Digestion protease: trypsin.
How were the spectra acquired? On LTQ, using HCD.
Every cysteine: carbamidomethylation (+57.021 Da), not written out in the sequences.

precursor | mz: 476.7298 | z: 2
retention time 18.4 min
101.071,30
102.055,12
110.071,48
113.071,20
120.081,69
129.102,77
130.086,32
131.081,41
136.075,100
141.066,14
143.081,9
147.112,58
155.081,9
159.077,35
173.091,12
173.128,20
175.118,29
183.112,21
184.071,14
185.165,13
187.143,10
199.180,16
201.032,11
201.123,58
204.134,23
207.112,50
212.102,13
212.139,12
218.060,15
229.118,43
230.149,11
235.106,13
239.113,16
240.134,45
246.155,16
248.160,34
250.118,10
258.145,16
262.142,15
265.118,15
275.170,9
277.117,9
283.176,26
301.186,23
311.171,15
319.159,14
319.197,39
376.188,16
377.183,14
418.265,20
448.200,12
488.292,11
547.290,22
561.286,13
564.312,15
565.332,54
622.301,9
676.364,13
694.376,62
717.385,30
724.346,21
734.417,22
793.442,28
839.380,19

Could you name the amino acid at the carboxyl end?
Lysine [K].

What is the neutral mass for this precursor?
Computed: 951.445 Da. Method: (m/z − 1.00728) × 2.

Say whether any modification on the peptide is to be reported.
No, none to report.

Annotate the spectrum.
y1 +K	147.112
y2 +G	204.134
y3 +D	319.159
y4 +E	448.200
y5 +L	561.286
y6 +Y	724.346
y7 +D	839.380
b2 +LD	229.118
y1-H2O	129.102
y1-NH3	130.086
a2	201.123
E immonium	102.055
Y immonium	136.075

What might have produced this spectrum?
LDYLEDGK
Confidence in the match: 90%
Other possibilities: none in contention
Likely also present: GTVEFVATK, charge 2, m/z 476.26; its peaks: b2 159.077, y2 248.160, b3 258.145, y3 319.197, y4 418.265, y5 565.332, y6 694.376, y7 793.442